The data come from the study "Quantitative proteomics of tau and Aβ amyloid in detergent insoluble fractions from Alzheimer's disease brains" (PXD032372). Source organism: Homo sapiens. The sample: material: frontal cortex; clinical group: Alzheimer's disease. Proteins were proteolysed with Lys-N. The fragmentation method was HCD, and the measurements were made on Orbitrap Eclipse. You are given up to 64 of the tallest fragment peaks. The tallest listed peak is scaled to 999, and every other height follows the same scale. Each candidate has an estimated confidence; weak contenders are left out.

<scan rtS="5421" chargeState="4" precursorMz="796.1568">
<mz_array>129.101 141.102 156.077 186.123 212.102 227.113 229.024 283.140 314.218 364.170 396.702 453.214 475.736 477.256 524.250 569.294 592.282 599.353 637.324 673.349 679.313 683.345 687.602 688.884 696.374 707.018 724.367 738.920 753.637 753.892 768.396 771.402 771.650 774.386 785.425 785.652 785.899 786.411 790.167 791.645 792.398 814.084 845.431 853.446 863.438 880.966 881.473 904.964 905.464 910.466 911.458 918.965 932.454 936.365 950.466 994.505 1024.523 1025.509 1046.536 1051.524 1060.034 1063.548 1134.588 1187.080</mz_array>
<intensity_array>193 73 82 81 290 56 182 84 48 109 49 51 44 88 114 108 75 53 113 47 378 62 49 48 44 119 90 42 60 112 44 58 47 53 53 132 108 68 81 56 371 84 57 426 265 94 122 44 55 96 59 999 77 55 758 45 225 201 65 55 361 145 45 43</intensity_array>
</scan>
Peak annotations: 918.965 = b17^2+; 950.466 = y9; 853.446 = b16^2+; 679.313 = y6; 792.398 = y7; 1060.034 = b20^2+; 212.102 = internal PN; 863.438 = y8; 1024.523 = b19^2+; 1063.548 = y10; 707.018 = b20^3+; 364.170 = y3; 569.294 = b16^3+; 477.256 = y4; 283.140 = internal PNA; 156.077 = y1; 186.123 = b1; 932.454 = y9-H2O; 592.282 = y5; 683.345 = b19^3+; 845.431 = y8-H2O; 791.645 = precursor-H2O^4+; 227.113 = y2; 1051.524 = b20-NH3^2+; 599.353 = b5; 774.386 = y7-H2O; 396.702 = y7^2+; 314.218 = b2; 688.884 = b13^2+; 673.349 = y13^2+; 1134.588 = y11; 475.736 = y9^2+; 1187.080 = b23-NH3^2+
Likeliest peptide: (cam)-KKVADALTNAVAHVDDMPNALSALSDLHAH
Reliability: 35%
Close rivals: KK(cam)VADALTNAVAHVDDMPNALSALSDLHAH - 30%; K(cam)KVADALTNAVAHVDDMPNALSALSDLHAH - 15%
Same sequence; the site is what is uncertain.
Observed mass: 3180.598 Da